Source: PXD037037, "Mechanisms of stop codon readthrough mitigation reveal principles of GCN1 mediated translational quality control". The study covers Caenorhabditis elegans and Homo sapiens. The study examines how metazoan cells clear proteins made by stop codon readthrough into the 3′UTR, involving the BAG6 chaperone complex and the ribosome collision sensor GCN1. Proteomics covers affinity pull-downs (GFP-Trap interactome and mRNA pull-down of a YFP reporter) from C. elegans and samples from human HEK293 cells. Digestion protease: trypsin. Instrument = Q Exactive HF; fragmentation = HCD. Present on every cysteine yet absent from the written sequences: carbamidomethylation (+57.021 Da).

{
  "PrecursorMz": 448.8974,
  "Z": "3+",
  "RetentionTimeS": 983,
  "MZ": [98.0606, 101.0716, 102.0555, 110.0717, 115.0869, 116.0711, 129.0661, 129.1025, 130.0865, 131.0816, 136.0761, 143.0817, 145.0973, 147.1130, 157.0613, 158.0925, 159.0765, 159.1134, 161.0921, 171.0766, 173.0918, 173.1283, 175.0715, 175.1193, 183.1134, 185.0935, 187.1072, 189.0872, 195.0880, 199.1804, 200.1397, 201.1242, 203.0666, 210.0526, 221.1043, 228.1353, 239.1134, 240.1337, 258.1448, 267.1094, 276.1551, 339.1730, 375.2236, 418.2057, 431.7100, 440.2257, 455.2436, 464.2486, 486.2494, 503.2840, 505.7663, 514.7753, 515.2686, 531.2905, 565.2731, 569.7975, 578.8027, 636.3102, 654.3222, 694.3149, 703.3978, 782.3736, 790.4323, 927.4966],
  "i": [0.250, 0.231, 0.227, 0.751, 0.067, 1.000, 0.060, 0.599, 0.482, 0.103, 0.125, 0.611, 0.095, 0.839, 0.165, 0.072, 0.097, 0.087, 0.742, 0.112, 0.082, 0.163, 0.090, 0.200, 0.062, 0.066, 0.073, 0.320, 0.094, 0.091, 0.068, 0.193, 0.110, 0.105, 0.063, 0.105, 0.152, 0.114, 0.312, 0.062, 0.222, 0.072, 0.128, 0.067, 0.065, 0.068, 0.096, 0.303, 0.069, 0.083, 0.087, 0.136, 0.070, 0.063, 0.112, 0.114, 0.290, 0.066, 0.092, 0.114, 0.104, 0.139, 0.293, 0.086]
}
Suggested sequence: STGATHSTVQVEK
Probability correct: 0.99
Calculated monoisotopic mass: 1343.6681 Da | Matched intensity: 64% | Bonds covered: 9 of 12 | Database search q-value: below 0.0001 | Protein: Proton-coupled zinc antiporter SLC30A5 (slc-30a5, Q8WQB6) | Neutral mass: 1343.670 Da
Peak labels: y1 (147.1130) | y2 (276.1551) | y3 (375.2236) | y4 (503.2840) | y6 (703.3978) | y7 (790.4323) | y8 (927.4966) | y8 2+ (464.2486) | y9 2+ (514.7753) | y11 2+ (578.8027) | b2 (189.0872) | y1-H2O (129.1025) | y1-NH3 (130.0865) | y2-H2O (258.1448) | y8-H2O 2+ (455.2436) | y9-H2O 2+ (505.7663) | y11-H2O 2+ (569.7975) | b2-H2O (171.0766) | a2 (161.0921) | GA internal (129.0661) | TG-CO internal (131.0816) | AT-CO internal (145.0973) | TG internal (159.0765) | AT internal (173.0918) | TV-CO internal (173.1283) | TV-H2O internal (183.1134) | VQ-CO internal (200.1397) | TV internal (201.1242) | TH-H2O internal (221.1043) | VQ internal (228.1353) | TH internal (239.1134) | imm Q (101.0716) | imm E (102.0555) | imm H (110.0717)